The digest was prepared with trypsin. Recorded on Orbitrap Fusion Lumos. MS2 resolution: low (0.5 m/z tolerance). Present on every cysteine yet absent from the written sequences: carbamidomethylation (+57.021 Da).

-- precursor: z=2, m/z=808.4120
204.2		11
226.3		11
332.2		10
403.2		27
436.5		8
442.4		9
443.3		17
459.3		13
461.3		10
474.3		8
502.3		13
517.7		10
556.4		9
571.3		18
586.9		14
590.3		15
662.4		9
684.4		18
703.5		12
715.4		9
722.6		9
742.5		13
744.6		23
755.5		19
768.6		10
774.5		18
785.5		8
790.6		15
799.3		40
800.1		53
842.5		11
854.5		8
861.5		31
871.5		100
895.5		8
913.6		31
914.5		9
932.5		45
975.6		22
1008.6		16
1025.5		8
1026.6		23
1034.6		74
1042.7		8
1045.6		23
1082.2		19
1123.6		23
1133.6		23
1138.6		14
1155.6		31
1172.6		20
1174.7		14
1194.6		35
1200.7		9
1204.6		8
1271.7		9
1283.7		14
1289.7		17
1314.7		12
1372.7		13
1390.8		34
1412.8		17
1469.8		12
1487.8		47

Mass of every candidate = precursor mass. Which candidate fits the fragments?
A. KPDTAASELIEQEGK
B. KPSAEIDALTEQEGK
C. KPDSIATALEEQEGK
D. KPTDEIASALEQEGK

KPTDEIASALEQEGK (D). Per candidate, the matched b and y ions number 17 for A, 12 for B, 13 for C and 25 for D.

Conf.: confident
Peak labels:
| m/z | ion |
|---|---|
| 204.2 | y2 |
| 226.3 | b2 |
| 442.4 | b4 |
| 443.3 | y4-H2O |
| 461.3 | y4 |
| 571.3 | b5 |
| 590.3 | y5 |
| 684.4 | b6 |
| 703.5 | y6 |
| 744.6 | y14++ |
| 755.5 | b7 |
| 774.5 | y7 |
| 799.3 | parent-H2O++ |
| 842.5 | b8 |
| 861.5 | y8 |
| 895.5 | b9-H2O |
| 913.6 | b9 |
| 932.5 | y9 |
| 1008.6 | b10-H2O |
| 1026.6 | b10 |
| 1045.6 | y10 |
| 1138.6 | b11-NH3 |
| 1155.6 | b11 |
| 1174.7 | y11 |
| 1271.7 | y12-H2O |
| 1283.7 | b12 |
| 1289.7 | y12 |
| 1372.7 | y13-H2O |
| 1390.8 | y13 |
| 1412.8 | b13 |
| 1469.8 | b14 |
| 1487.8 | y14 |